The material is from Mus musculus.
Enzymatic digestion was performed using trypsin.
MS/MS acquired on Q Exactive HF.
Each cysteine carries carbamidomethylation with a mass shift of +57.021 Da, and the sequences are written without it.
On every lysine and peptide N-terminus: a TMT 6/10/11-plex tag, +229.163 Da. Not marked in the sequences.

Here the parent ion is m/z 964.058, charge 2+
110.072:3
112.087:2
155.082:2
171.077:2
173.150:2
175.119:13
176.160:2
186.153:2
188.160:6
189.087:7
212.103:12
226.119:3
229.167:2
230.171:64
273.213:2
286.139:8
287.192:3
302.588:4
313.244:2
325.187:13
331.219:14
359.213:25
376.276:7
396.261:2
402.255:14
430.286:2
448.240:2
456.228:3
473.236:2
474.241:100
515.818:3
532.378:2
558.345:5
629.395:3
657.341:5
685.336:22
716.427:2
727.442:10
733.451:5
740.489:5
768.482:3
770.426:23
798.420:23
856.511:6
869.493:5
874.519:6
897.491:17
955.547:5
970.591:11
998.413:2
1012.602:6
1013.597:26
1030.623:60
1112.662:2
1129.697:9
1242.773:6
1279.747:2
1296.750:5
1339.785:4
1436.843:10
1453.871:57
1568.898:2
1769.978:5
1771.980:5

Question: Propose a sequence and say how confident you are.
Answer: EDPNLVPSISNKR
ID confidence: 0.99

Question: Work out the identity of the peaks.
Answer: imm R-NH3 at 112.087, y1 at 175.119, int(PN) at 212.103, cleaved tag at 230.171, int(PNL) at 325.187, a1 at 331.219, b1 at 359.213, b2-H2O at 456.228, b2 at 474.241, y7++ at 515.818, y2 at 532.378, y3-NH3 at 629.395, a4 at 657.341, b4 at 685.336, y4-NH3 at 716.427, y11++ at 727.442, y4 at 733.451, a5 at 770.426, b5 at 798.420, int(PSISNK) at 856.511, a6 at 869.493, b6 at 897.491, precursor-NH3++ at 955.547, y7-NH3 at 1013.597, y7 at 1030.623, y8-NH3 at 1112.662, y8 at 1129.697, y9 at 1242.773, y10-NH3 at 1339.785, y11-NH3 at 1436.843, y11 at 1453.871, y12 at 1568.898

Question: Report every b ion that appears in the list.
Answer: b1, b2, b4, b5 and b6.

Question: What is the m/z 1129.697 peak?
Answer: The m/z 1129.697 peak is y8, meaning the last 8 residues (VPSISNKR), charge 1+.